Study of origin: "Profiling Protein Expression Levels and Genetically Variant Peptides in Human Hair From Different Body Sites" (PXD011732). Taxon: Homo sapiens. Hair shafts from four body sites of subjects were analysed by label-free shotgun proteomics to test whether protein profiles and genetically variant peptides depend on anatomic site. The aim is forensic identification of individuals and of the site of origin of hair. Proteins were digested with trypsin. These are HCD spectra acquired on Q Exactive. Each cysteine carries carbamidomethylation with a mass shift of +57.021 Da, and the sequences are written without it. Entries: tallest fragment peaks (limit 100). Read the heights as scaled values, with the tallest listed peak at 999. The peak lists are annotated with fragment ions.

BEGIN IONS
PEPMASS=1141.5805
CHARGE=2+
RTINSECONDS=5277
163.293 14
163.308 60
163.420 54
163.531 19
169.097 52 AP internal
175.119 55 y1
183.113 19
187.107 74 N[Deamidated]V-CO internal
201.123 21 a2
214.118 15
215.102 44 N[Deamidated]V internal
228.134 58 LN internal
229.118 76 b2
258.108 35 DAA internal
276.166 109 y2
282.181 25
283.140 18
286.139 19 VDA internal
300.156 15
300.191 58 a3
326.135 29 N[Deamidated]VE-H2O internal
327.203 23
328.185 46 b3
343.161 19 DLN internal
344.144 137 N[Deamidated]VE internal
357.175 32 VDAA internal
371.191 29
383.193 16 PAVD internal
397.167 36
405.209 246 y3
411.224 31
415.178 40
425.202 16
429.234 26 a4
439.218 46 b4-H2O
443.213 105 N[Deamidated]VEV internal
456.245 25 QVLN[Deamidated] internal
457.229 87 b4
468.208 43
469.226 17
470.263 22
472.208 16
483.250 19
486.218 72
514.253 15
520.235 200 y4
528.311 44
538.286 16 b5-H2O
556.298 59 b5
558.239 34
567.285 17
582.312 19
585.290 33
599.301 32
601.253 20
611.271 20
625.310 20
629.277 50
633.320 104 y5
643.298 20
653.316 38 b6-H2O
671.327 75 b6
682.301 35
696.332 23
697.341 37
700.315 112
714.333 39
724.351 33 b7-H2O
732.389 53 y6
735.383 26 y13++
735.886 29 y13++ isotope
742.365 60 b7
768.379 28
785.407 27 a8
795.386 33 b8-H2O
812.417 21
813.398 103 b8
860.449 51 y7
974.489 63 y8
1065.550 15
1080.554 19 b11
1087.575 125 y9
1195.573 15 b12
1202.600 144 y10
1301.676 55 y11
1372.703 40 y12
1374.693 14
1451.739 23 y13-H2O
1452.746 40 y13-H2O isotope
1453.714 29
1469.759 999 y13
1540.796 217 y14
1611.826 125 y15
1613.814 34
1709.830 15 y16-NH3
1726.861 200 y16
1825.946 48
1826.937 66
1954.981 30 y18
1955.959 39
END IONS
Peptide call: LN[Deamidated]VEVDAAPAVDLNQVLN[Deamidated]ETR
Conf.: 0.95
Next best: none in contention
Formula: C97H160N26O37
Calculated mass: 2281.1438 Da
Precursor mass error: +1.2 ppm
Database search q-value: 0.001
Protein match: Keratin, type I cuticular Ha3-II (KRT33B, Q14525)
Organism: Homo sapiens
Residues whose order the peaks leave open: L1-N2